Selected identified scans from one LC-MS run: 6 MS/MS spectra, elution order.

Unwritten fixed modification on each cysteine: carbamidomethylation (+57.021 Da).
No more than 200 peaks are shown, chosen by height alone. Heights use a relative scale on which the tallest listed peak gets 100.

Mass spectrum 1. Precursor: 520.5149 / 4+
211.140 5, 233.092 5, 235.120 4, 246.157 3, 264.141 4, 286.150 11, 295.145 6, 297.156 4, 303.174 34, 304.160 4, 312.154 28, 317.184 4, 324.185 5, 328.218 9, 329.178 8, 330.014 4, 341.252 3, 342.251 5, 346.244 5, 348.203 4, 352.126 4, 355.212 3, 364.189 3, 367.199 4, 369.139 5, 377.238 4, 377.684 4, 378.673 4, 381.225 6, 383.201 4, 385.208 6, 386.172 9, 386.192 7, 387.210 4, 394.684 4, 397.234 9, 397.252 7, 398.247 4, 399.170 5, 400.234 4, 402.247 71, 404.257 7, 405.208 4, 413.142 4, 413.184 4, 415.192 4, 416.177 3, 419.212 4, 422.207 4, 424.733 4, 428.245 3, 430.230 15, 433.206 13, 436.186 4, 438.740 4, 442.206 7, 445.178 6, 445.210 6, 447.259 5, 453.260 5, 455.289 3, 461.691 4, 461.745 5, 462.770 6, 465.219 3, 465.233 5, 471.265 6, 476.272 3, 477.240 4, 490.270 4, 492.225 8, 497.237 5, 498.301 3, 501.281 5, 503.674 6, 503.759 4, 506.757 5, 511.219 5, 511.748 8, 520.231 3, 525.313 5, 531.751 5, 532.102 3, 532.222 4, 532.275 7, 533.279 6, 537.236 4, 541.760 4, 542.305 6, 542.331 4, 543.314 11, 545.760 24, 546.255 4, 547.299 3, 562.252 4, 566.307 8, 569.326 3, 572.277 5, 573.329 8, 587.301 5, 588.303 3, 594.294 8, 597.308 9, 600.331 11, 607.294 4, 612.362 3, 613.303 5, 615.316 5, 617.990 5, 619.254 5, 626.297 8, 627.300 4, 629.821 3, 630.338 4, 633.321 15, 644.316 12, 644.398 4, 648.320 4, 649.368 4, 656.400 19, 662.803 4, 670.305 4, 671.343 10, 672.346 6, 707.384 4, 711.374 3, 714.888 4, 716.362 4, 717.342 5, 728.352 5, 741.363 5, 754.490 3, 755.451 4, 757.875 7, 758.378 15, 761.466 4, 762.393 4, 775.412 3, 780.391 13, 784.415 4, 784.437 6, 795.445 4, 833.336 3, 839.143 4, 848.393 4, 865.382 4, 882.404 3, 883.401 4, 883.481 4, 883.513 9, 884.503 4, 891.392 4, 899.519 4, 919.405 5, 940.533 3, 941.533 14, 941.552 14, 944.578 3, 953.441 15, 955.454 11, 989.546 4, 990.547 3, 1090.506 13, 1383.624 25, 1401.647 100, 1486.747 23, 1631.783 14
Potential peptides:
1. NDRPAAEQAHPVDLYVGAR | 0.90
Mods: none | Calculated mass: 2078.0293 Da | Cleavages seen: 10 of 18 | Protein: Xre-family transcriptional regulator (CCNA_02415, A0A0H3C9Q5) | Position in protein: 2-20 | Protein's organism: Caulobacter vibrioides
Fragment matches:
y2 246.16
y3-NH3 286.15
y3 303.17
internal-PVD 312.15
b7++ 377.68
b3 386.17
y4 402.25
b4-H2O 465.22
internal-PAAEQ 497.24
b5-NH3 537.24
b10++ 545.76
internal-PVDLY 588.30
b6-H2O 607.29
b14++ 757.88
y7-H2O 775.41
b8-NH3 865.38
b8 882.40
b9 953.44
y9 989.55
y9 isotope 990.55
b10 1090.51
b13-H2O 1383.62
b13 1401.65
Probably co-isolated: AAILEAAPGAR, 2+, precursor 520.30. Ions: y5 471.27, y6 542.31, b6 569.33, y7 671.34, y8 784.44

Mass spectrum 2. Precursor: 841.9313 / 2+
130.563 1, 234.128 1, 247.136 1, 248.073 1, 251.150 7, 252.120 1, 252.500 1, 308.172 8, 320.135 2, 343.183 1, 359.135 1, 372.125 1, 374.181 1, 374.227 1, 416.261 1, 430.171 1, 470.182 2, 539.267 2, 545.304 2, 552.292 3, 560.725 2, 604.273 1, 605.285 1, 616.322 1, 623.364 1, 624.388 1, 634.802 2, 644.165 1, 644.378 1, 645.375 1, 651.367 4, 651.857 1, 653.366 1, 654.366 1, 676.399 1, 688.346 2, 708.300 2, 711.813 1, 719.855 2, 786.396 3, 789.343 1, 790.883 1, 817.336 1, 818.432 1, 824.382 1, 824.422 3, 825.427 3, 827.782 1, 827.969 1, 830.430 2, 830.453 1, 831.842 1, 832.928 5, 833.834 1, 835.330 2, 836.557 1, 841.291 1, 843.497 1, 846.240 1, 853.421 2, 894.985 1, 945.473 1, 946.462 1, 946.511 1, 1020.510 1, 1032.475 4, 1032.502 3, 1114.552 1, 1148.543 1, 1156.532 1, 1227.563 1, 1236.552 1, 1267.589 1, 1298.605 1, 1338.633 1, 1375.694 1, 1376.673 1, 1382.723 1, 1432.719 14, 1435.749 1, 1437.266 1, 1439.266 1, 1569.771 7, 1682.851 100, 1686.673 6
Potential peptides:
1. LHGPFVSDGEVEAVAR | 0.99
Mods: none | Calculated mass: 1681.8424 Da | Cleavages seen: 11 of 15 | Protein: DNA translocase FtsK (ftsK, Q9A262) | Position in protein: 703-718 | Protein's organism: Caulobacter vibrioides
Fragment matches:
b2 251.15
b3 308.17
y4 416.26
y5 545.30
b5 552.29
a6 623.36
y6 644.38
y6 isotope 645.38
b6 651.37
y13++ 688.35
a8 825.43
y8 830.43
parent-H2O++ 832.93
b8 853.42
y9 945.47
y10 1032.50
y11-NH3 1114.55
b12 1267.59
b13 1338.63
y13 1375.69
y14 1432.72
y15 1569.77
parent 1682.85

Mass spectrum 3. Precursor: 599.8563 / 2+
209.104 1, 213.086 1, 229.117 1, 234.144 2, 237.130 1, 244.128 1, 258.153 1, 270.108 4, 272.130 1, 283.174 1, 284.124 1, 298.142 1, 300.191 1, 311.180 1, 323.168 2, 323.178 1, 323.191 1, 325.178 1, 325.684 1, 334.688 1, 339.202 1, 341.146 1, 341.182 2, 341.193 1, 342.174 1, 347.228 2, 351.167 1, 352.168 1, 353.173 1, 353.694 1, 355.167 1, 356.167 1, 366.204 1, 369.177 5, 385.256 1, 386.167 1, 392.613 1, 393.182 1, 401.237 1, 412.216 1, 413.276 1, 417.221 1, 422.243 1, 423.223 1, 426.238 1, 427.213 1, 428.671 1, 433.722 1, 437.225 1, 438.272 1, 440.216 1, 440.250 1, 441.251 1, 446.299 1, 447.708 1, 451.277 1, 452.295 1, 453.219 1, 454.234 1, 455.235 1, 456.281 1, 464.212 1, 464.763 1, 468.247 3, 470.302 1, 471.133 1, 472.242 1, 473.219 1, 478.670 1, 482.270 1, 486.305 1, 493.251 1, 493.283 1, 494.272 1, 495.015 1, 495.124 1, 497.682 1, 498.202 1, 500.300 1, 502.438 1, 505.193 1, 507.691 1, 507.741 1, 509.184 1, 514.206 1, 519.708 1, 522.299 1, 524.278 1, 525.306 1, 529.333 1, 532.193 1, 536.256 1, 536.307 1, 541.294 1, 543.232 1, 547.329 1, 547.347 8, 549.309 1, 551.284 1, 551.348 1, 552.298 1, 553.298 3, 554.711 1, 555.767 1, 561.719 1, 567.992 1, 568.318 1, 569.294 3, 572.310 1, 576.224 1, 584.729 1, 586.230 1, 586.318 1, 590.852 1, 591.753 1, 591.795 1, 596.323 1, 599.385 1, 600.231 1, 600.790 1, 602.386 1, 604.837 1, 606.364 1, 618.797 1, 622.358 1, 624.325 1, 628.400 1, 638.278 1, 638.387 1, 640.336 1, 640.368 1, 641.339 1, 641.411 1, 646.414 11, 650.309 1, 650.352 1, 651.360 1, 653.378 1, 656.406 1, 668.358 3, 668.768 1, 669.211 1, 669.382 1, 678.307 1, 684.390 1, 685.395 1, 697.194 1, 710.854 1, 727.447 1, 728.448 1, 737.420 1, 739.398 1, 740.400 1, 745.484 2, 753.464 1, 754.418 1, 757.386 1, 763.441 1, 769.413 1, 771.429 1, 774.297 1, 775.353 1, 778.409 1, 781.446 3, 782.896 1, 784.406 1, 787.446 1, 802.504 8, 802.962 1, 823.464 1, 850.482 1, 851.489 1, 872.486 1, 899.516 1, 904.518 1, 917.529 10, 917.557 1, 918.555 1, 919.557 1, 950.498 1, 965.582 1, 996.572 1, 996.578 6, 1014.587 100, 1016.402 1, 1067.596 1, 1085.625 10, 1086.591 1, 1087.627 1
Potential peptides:
1. IAPDGVVTVISK | 0.99
Mods: none | Calculated mass: 1197.6969 Da | Cleavages seen: 10 of 11 | Protein: Aerobic-type carbon monoxide dehydrogenase, large subunit CoxL (CCNA_00021, A0A0H3C4A2) | Position in protein: 58-69 | Protein's organism: Caulobacter vibrioides
Fragment matches:
internal-PD 213.09
y2 234.14
internal-PDG 270.11
internal-APD 284.12
internal-VVT 300.19
internal-APDG 341.15
y3 347.23
internal-PDGV 369.18
internal-TVIS 401.24
internal-VTVI 413.28
a5 426.24
y4 446.30
b5 454.23
b5 isotope 455.24
internal-PDGVV 468.25
a6 525.31
y5-H2O 529.33
y5 547.35
b6 553.30
internal-PDGVVT 569.29
parent-H2O++ 590.85
y6-H2O 628.40
y6 646.41
y7 745.48
y8 802.50
y9-H2O 899.52
y9 917.53
y10-H2O 996.58
y10 1014.59
y11 1085.63
Probably co-isolated: ETIEQITIPR, 2+, precursor 600.34. Ions: y3 385.26, y4 486.31, y5 599.39, y6 727.45

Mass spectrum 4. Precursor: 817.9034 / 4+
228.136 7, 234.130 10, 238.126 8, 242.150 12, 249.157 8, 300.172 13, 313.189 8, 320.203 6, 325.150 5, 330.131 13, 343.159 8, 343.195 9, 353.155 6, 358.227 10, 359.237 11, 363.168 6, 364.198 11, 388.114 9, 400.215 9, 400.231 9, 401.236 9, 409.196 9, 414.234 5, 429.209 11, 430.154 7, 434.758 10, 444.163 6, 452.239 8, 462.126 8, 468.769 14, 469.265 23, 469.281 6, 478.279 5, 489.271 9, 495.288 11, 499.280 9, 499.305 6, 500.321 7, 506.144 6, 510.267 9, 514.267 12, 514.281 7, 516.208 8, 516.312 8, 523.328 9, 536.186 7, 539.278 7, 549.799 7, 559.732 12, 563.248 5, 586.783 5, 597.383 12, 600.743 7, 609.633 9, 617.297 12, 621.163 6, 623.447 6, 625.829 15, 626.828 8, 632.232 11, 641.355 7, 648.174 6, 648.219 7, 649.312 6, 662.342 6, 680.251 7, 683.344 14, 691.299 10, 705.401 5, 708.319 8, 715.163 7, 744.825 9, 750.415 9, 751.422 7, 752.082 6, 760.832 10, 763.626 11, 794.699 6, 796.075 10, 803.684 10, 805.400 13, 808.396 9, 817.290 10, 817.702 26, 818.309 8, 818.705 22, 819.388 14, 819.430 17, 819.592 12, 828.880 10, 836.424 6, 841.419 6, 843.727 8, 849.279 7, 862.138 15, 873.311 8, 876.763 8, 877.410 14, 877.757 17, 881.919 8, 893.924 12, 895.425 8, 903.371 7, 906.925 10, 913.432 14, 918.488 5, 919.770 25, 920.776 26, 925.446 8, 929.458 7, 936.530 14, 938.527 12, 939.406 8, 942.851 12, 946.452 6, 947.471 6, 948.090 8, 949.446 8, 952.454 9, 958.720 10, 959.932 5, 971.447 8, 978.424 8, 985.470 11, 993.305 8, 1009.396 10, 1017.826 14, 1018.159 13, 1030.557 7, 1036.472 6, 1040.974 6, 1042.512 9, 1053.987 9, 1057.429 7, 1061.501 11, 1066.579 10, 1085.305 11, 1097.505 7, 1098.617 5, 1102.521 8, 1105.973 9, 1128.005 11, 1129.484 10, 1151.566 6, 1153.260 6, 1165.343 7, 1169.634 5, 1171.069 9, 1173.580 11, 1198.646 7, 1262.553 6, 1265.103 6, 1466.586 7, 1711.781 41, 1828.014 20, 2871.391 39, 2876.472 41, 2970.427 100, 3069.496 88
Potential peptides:
1. AQVTIQVNGRPYMVGCEDGQEPHLTELAR | 0.90
Mods: only the fixed ones | Calculated mass: 3267.5765 Da | Cleavages seen: 12 of 28 | Protein: Cell division protein ZapA (zapA, A0A0H3CCW6) | Position in protein: 2-30 | Protein's organism: Caulobacter vibrioides
Fragment matches:
y6-NH3++ 343.20
y3 359.24
b4 400.22
internal-EDGQ 430.15
internal-GCED 462.13
y8++ 468.77
b5-H2O 495.29
y11++ 625.83
b6 641.36
y12++ 683.34
y22+++ 843.73
y23+++ 876.76
y8 936.53
b17++ 952.45
y17++ 971.45
b20++ 1102.52
y22++ 1265.10
y15 1711.78
y26 2970.43
y27 3069.50

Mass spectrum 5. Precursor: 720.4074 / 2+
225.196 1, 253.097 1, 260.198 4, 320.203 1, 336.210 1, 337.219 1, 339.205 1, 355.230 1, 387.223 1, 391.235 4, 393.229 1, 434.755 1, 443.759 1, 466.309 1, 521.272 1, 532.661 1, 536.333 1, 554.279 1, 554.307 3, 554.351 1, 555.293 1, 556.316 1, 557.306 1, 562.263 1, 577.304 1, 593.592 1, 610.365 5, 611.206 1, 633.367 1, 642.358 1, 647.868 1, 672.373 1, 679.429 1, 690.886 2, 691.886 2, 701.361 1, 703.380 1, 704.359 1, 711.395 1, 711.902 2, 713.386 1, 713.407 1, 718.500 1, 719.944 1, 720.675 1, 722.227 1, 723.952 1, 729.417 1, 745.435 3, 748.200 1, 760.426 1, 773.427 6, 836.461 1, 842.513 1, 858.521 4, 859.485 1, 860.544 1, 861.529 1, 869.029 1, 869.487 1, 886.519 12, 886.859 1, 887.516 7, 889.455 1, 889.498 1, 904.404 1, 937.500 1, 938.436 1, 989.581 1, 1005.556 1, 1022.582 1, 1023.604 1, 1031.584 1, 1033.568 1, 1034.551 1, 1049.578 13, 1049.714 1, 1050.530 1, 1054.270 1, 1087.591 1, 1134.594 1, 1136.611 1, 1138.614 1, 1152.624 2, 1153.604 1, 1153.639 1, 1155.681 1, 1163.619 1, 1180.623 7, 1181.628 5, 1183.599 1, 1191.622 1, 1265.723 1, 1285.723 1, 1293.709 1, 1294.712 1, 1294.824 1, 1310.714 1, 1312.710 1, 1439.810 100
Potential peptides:
1. RPVTVGYIYMLK | 0.90
Mods: none | Calculated mass: 1438.8006 Da | Cleavages seen: 8 of 11 | Protein: DNA-directed RNA polymerase subunit beta (rpoB, B8GZW7) | Position in protein: 1237-1248 | Protein's organism: Caulobacter vibrioides
Fragment matches:
y2 260.20
b3-NH3 336.21
b7++ 387.22
y3 391.24
b8-H2O++ 434.76
b8++ 443.76
y4 554.31
b6 610.37
y11++ 642.36
parent-H2O++ 711.40
parent-NH3++ 711.90
a7 745.44
b7 773.43
a8 858.52
b8-NH3 869.49
b8 886.52
b8 isotope 887.52
b9-H2O 1031.58
b9 1049.58
y9 1087.59
a10 1152.62
b10 1180.62
b10 isotope 1181.63
y11-H2O 1265.72
b11 1293.71
parent 1439.81

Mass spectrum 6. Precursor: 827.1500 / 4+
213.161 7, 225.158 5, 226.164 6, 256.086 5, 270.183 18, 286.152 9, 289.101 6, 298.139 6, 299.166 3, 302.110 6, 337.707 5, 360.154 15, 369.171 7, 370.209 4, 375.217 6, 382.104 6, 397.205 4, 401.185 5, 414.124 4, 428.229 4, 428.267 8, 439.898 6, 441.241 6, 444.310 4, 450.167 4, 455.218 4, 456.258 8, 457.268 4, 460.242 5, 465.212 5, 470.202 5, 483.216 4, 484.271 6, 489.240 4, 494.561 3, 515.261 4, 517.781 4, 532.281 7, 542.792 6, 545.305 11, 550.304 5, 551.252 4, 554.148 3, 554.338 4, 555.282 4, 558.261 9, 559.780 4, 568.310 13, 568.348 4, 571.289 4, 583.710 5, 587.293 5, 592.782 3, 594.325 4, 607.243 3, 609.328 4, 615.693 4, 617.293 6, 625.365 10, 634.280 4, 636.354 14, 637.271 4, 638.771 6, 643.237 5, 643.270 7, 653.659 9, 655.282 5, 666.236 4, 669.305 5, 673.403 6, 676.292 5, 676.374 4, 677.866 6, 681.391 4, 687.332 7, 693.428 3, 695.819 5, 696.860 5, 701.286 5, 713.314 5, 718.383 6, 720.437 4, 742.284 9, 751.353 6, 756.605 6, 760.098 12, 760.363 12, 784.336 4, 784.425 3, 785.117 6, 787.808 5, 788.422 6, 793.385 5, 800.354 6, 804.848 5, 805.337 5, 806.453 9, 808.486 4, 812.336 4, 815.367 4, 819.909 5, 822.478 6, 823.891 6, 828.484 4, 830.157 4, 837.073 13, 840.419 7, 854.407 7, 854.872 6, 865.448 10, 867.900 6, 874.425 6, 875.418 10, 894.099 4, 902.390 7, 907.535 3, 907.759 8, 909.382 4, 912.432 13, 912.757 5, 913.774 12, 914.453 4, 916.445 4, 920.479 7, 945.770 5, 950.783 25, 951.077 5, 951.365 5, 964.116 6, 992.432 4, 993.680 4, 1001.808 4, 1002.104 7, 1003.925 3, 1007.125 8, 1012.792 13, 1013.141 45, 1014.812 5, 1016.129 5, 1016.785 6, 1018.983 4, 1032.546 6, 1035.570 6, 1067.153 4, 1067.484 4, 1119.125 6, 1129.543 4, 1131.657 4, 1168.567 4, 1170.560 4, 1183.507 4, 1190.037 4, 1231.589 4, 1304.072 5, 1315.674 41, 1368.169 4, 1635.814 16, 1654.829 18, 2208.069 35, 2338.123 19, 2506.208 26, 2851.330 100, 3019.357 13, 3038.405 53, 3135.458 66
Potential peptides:
1. AVVWDNDGLGASYRDEEIPADLMDKAVEAR | 0.90
Mods: none | Calculated mass: 3304.5670 Da | Cleavages seen: 15 of 29 | Protein: Elongation factor G (fusA, B8H414) | Position in protein: 183-212 | Protein's organism: Caulobacter vibrioides
Fragment matches:
b3 270.18
internal-IPAD 397.21
a4 428.27
b4 456.26
y8++ 460.24
y5 545.31
b5 571.29
internal-PADLMD 643.27
y6 673.40
y20+++ 760.36
y7 788.42
b7 800.35
y24+++ 874.43
y25+++ 912.43
y26+++ 950.78
y27+++ 1012.79
y9 1032.55
y10-H2O 1129.54
y21++ 1168.57
y12 1315.67
y25++ 1368.17
y19 2208.07
y23 2506.21
y27-NH3 3019.36
y28 3135.46

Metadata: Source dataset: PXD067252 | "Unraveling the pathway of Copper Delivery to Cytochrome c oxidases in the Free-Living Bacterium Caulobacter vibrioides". Organism: Caulobacter vibrioides NA1000. The sample: strain: NA1000; material: whole cells. Proteins were digested with trypsin. The mass spectrometer was timsTOF Pro.